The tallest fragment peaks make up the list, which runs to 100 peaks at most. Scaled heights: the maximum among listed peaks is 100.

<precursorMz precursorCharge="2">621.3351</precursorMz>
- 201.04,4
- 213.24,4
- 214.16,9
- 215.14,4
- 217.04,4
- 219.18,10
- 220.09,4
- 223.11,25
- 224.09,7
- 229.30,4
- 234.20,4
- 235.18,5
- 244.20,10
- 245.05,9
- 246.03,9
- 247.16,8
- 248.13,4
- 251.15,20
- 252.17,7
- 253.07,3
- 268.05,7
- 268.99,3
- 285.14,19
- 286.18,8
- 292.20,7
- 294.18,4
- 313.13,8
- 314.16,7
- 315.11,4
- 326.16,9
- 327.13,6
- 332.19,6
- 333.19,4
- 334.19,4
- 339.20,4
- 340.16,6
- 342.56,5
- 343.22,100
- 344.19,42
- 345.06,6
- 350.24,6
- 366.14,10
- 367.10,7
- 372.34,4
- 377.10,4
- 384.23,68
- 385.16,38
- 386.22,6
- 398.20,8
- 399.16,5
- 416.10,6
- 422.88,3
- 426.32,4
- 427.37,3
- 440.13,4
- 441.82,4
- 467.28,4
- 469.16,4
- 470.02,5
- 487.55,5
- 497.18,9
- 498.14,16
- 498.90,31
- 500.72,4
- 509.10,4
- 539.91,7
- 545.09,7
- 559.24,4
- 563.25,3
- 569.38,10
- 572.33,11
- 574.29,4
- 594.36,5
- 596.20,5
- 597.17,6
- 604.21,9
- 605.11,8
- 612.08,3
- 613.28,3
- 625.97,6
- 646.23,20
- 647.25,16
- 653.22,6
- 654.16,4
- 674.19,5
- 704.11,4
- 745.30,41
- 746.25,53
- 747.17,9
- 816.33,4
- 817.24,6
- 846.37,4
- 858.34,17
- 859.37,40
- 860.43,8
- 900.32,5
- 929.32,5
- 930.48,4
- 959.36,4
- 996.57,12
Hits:
#1 VFHIVTSDPAR (confidence 99%)
Modified residues: none; Chemical formula: C56H88N16O16; Calculated mass: 1240.6564 Da; Error: -0.6 ppm; Matched intensity: 32%; Bond coverage: 6 of 10; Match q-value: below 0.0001; Taxon: Bacillus subtilis; Stretches of unproven order: V1-F2, T6-D8, A10-R11
Interpreted peaks: [(246.03, "y2"), (343.22, "y3"), (646.23, "y6"), (745.30, "y7"), (858.34, "y8"), (498.14, "y9^2+"), (384.23, "b3"), (497.18, "b4"), (596.20, "b5"), (996.57, "b9"), (326.16, "y3-NH3"), (440.13, "y4-H2O"), (366.14, "b3-H2O"), (219.18, "a2"), (469.16, "a4")]

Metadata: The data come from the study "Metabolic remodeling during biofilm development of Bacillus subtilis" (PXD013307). The biological source of the sample is Bacillus subtilis subsp. subtilis NCIB 3610 = ATCC 6051 = DSM 10. Experimental condition: strain: NCIB 3610; material: pellicle biofilm cells; time: 28 h. The digest was prepared with trypsin. Fragmentation used: HCD. Expect fragment mass errors of up to 0.5 m/z.